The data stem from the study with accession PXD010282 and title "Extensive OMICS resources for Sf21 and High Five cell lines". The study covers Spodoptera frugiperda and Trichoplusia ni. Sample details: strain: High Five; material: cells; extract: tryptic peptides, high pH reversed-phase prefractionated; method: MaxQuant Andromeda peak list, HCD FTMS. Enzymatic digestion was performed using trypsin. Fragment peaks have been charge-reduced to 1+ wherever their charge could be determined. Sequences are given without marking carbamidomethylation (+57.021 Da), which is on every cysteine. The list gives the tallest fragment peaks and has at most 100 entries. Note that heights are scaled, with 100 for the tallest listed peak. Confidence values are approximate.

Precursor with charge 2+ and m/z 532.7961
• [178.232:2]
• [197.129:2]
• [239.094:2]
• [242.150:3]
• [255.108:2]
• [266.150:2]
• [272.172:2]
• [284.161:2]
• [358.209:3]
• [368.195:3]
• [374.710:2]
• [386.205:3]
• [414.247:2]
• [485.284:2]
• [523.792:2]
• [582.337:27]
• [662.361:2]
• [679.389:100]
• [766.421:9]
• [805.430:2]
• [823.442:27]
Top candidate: AGLGSPPAAAPR (prob. 99%)
Elemental formula: C46H77N15O14
Calculated monoisotopic mass: 1063.5774 Da
Error: +0.2 ppm
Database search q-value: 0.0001
Precursor neutral mass: 1063.578 Da
Order taken from the database: A1-L3, P11-R12
Assigned peaks: y7 at 679.39; y6 at 582.34; y9 at 823.44; y8 at 766.42; a5 at 358.21; b5-H2O at 368.20; b5 at 386.21; b3 at 242.15; y8-H2O 2+ at 374.71; y5 at 485.28; precursor-H2O 2+ at 523.79; y2 at 272.17; y9-H2O at 805.43; y4 at 414.25; y7-NH3 at 662.36; int. PPA at 266.15